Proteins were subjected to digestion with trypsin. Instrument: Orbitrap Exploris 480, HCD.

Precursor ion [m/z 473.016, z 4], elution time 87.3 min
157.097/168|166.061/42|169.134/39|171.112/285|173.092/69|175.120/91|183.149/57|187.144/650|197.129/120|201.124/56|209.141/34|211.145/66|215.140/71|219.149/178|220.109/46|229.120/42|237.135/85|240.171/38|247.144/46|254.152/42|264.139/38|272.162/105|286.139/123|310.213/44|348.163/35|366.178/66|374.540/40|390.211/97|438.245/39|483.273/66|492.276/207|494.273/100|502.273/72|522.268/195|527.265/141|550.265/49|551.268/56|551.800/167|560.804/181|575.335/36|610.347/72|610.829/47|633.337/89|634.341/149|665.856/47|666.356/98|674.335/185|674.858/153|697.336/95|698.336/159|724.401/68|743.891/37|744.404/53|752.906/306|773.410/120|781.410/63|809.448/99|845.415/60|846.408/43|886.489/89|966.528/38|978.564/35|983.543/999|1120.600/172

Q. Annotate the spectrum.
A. int(GV) 157.097 | b2 171.112 | int(AT) 173.092 | y1 175.120 | int(PL-CO) 183.149 | int(TL-CO) 187.144 | int(TL-H2O) 197.129 | int(VE-CO) 201.124 | int(VH-CO) 209.141 | int(PL) 211.145 | int(TL) 215.140 | int(VF-CO) 219.149 | int(VE) 229.120 | int(VH) 237.135 | int(VF) 247.144 | b3-H2O 254.152 | y4^2 264.139 | b3 272.162 | int(GVE) 286.139 | int(PLV) 310.213 | int(EVH) 366.178 | y3 390.211 | y12^3 483.273 | y8^2 492.276 | b10^2 502.273 | y4 527.265 | y9-H2O^2 551.800 | y9^2 560.804 | y10^2 610.347 | y11-H2O^2 665.856 | y11-NH3^2 666.356 | y5 674.335 | y11^2 674.858 | y12^2 724.401 | y13-H2O^2 743.891 | y13-NH3^2 744.404 | y13^2 752.906 | y6 773.410 | y14^2 809.448 | y7 886.489 | y8-NH3 966.528 | y8 983.543 | y9 1120.600

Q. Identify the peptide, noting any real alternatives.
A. VATLGVEVHPLVFHTNR 99%

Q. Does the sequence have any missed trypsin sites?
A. The peptide contains none.

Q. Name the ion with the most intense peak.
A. What appears at m/z 983.543 is y8, namely the last 8 residues (PLVFHTNR), charge 1+.

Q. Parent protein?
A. GTP-binding nuclear protein Ran (Ran, P62827), residues 40 to 56.

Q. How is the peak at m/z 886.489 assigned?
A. m/z: 886.489 | Ion: y7 | Description: the last 7 residues (LVFHTNR), charge 1+